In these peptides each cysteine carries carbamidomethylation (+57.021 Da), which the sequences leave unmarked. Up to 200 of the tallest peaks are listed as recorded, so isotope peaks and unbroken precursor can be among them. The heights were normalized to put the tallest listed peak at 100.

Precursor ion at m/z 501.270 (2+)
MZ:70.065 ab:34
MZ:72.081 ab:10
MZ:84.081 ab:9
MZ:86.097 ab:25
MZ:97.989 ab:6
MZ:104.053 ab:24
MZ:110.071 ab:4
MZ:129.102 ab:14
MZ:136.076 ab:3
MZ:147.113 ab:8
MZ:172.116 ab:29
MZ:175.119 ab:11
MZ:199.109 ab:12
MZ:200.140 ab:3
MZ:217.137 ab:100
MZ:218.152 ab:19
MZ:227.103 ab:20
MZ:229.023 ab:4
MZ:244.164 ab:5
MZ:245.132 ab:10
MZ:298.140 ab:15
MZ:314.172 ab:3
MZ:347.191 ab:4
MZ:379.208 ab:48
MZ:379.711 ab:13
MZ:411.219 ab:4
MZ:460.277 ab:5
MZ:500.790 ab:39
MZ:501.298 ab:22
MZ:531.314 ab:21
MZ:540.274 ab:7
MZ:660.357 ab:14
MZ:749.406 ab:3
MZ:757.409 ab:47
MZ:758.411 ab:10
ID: MIPEALEAK (prob. 99%)
Modified residues: none
Theoretical neutral mass: 1000.5263 Da
Share of listed intensity explained: 76%
Cleavages seen: 7 of 8
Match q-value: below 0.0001
Measured neutral mass: 1000.525 Da
Stretches of unproven order: M1-I2
Marked peaks: 147.113 -> y1, 218.152 -> y2, 347.191 -> y3, 460.277 -> y4, 531.314 -> y5, 660.357 -> y6, 757.409 -> y7, 379.208 -> y7(2+), 245.132 -> b2, 129.102 -> y1-H2O, 200.140 -> y2-H2O, 217.137 -> a2, 199.109 -> internal PE-CO, 227.103 -> internal PE, 298.140 -> internal PEA, 314.172 -> internal EAL, 70.065 -> immonium P, 84.081 -> immonium K-NH3, 86.097 -> immonium L/I, 104.053 -> immonium M, 379.711 -> y7(2+) isotope, 758.411 -> y7 isotope

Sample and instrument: Sample source (organism): Caenorhabditis elegans. Protein digestion was performed with trypsin. Instrument: Q Exactive HF (fragmentation by HCD).